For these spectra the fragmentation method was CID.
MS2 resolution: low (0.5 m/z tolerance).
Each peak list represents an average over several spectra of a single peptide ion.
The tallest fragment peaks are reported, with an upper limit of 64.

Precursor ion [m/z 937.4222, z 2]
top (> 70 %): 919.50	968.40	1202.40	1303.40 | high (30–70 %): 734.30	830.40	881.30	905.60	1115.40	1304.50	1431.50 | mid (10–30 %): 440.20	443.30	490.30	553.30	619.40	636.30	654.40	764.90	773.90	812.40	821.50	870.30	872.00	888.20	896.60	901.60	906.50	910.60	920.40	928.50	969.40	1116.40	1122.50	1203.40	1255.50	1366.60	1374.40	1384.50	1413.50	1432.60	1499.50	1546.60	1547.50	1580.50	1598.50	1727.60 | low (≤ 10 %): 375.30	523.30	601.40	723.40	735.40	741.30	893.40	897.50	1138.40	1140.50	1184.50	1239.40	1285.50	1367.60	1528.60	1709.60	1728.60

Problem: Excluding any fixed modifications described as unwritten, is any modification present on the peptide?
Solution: Yes - oxidation on M9.

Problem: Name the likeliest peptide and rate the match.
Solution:
1. ITIDGATSM(ox)SFDEDVEK - 99%

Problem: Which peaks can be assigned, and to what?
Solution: 375.30 -> y3, 443.30 -> b4, 490.30 -> y4, 553.30 -> b6-18, 619.40 -> y5, 654.40 -> b7-18, 734.30 -> y6, 735.40 -> y6 13C, 741.30 -> b8-18, 773.90 -> y14^2, 830.40 -> y15^2, 881.30 -> y7, 928.50 -> precursor-18^2, 968.40 -> y8, 969.40 -> y8 13C, 1115.40 -> y9, 1116.40 -> y9 13C, 1122.50 -> b11-18, 1140.50 -> b11, 1184.50 -> y10-18, 1202.40 -> y10, 1203.40 -> y10 13C, 1255.50 -> b12, 1285.50 -> y11-18, 1303.40 -> y11, 1304.50 -> y11 13C, 1366.60 -> b13-18, 1367.60 -> b13-18 13C, 1374.40 -> y12, 1384.50 -> b13, 1413.50 -> y13-18, 1431.50 -> y13, 1432.60 -> y13 13C, 1499.50 -> b14, 1528.60 -> y14-18, 1546.60 -> y14, 1547.50 -> y14 13C, 1580.50 -> b15-18, 1598.50 -> b15, 1709.60 -> b16-18, 1727.60 -> b16, 1728.60 -> b16 13C

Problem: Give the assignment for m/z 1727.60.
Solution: m/z 1727.60 is due to b16, that is, the first 16 residues (ITIDGATSMSFDEDVE), charge 1+.

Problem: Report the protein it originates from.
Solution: Probable transketolase (SPBC2G5.05, Q9URM2), residues 194 to 210.